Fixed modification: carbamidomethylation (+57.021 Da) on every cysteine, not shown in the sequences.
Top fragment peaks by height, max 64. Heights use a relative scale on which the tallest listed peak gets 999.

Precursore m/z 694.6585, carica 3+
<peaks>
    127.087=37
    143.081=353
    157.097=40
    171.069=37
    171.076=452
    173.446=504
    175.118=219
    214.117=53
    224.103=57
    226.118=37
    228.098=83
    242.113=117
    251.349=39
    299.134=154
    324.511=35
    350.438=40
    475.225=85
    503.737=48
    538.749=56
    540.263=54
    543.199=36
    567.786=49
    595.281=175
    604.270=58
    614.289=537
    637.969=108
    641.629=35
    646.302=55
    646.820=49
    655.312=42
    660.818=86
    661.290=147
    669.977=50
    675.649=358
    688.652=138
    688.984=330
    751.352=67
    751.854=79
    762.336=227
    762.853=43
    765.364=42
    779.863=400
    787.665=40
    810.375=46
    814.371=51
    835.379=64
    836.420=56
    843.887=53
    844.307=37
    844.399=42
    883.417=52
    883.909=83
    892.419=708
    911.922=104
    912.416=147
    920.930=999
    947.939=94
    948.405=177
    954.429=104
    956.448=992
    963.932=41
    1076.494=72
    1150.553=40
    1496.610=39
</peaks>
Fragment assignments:
143.081,a2
171.076,b2
175.118,y1
214.117,a3
224.103,b3-H2O
226.118,int. PQ
242.113,b3
299.134,b4
475.225,y4
503.737,b11++
538.749,y10++
567.786,b12++
604.270,y5
614.289,y18+++
637.969,y19+++
660.818,b14++
661.290,y6
675.649,y20+++
688.652,prec-H2O+++
688.984,prec-NH3+++
751.352,y14++
751.854,y14++ M+1
762.336,y7
779.863,y15++
835.379,y16-NH3++
843.887,y16++
883.417,y17-H2O++
883.909,y17-NH3++
892.419,y17++
911.922,y18-H2O++
912.416,y18-NH3++
920.930,y18++
947.939,y19-NH3++
948.405,y9
954.429,b20++
956.448,y19++
1076.494,y10
Putative peptide: GP[Oxidation]AGPQGPRGDKGETGEQGDR 0.75 or another sequence or form 0.25
Neutral mass: 2080.954 Da

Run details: organism=Homo sapiens. Sample details: run type: medium control; material: liver extracellular matrix hydrogel without cells; medium: human liver extracellular matrix hydrogel. Protease for the digest: trypsin. Note that the data were acquired on Orbitrap Fusion with HCD fragmentation.